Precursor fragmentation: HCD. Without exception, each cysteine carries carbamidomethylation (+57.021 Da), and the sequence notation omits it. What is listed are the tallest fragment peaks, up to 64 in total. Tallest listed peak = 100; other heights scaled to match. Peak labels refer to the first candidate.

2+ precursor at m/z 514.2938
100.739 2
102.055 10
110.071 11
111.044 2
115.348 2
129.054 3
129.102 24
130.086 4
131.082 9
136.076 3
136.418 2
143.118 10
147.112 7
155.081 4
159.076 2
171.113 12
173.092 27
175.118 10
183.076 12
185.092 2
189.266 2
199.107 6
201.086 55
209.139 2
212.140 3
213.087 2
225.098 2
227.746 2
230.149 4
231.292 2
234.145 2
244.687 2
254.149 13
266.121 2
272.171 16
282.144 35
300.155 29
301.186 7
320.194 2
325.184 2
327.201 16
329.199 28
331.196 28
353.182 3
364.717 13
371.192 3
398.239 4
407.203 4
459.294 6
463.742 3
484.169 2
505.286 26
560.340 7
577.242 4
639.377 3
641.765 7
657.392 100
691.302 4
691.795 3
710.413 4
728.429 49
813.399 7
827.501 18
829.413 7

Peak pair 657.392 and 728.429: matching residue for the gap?
Difference 71.037, in line with alanine (A) (residue mass 71.037).

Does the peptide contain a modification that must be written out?
None to report.

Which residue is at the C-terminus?
That is lysine (K).

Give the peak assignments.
[(147.112, "y1 +K"), (234.145, "y2 +S"), (331.196, "y3 +P"), (459.294, "y4 +K"), (560.340, "y5 +T"), (657.392, "y6 +P"), (329.199, "y6^2"), (728.429, "y7 +A"), (364.717, "y7^2"), (827.501, "y8 +V"), (201.086, "b2 +EA"), (300.155, "b3 +V"), (371.192, "b4 +A"), (129.102, "y1-H2O"), (130.086, "y1-NH3"), (639.377, "y6-H2O"), (320.194, "y6-H2O^2"), (710.413, "y7-H2O"), (183.076, "b2-H2O"), (282.144, "b3-H2O"), (353.182, "b4-H2O"), (102.055, "a1"), (173.092, "a2"), (505.286, "prec-H2O^2"), (143.118, "internal-AV-CO"), (171.113, "internal-AV"), (185.092, "internal-PS"), (199.107, "internal-PT"), (212.140, "internal-TK-H2O"), (230.149, "internal-TK"), (327.201, "internal-PTK"), (398.239, "internal-APTK")]

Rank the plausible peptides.
EAVAPTKPSK
Chance of being right: 99%
Could also be: none found

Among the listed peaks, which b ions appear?
b2, b3 and b4.

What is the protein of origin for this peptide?
Filamin-A (FLNA, P21333), residues 1060 to 1069.

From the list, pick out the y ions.
y1, y2, y3, y4, y5, y6, y7 and y8.